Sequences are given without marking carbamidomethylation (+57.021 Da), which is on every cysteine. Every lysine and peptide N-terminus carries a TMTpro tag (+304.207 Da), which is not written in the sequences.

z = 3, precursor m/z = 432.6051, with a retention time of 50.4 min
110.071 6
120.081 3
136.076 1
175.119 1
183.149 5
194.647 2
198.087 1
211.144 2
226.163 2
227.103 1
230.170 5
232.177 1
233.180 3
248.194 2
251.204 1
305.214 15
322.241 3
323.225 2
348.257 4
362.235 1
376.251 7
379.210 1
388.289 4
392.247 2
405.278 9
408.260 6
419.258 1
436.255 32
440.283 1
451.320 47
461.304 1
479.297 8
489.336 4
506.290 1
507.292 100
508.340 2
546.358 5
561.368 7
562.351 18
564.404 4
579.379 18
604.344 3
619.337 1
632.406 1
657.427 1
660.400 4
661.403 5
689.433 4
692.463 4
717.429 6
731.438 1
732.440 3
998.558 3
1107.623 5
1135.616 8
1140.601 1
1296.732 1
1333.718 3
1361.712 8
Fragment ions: 451.320 is y1; 226.163 is y1++; 508.340 is y2; 579.379 is y3; 692.463 is y4; 436.255 is b1; 507.292 is b2; 604.344 is b3; 717.429 is b4; 561.368 is y3-H2O; 562.351 is y3-NH3; 408.260 is a1; 479.297 is a2; 689.433 is a4; 183.149 is int(PI-CO); 211.144 is int(PI); 305.214 is whole tag
Peptide: MAPIAGK
Estimated probability: 0.99
Modified residues: only the fixed ones
Molecular formula: C46[13C]14H104N10[15N]4O14S
Calculated mass: 1294.7928 Da
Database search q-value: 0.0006
Observed mass: 1294.793 Da
Order not fixed by the main ion series: none

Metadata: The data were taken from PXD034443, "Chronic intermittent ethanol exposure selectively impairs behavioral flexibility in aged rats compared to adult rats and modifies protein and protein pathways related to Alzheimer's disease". Organism(s): Rattus norvegicus. Peptides were generated by digestion with trypsin. Measured on Q Exactive HF.